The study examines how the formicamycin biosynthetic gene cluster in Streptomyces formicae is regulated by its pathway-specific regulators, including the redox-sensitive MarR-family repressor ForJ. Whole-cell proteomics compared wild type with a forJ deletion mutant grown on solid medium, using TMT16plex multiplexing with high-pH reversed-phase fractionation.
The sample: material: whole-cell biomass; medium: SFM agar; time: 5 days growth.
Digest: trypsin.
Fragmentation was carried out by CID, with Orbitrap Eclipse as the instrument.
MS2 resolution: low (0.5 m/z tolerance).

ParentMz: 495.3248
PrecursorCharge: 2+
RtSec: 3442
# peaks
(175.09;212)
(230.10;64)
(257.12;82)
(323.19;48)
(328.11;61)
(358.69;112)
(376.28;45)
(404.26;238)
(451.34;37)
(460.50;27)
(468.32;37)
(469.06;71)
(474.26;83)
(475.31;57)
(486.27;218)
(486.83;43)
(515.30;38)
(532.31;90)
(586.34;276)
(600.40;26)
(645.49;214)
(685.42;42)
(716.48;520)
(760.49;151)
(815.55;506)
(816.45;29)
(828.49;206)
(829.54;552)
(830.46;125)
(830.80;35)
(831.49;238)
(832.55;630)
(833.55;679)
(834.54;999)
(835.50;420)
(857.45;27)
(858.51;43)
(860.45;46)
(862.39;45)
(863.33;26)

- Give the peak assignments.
  175.09 y1, 257.12 y2-17, 328.11 y3-17, 376.28 a1, 404.26 b1, 475.31 b2, 486.27 precursor-18^2, 515.30 y5, 532.31 b3, 586.34 y6, 645.49 b4, 716.48 b5, 815.55 b6, 816.45 b6 iso1

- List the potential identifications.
  [TMTpro]-VAGIAVR
Confidence in the match: 98%
Also possible: none

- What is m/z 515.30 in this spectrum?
  Peak m/z 515.30 -> y5: the last 5 residues (GIAVR), charge 1+.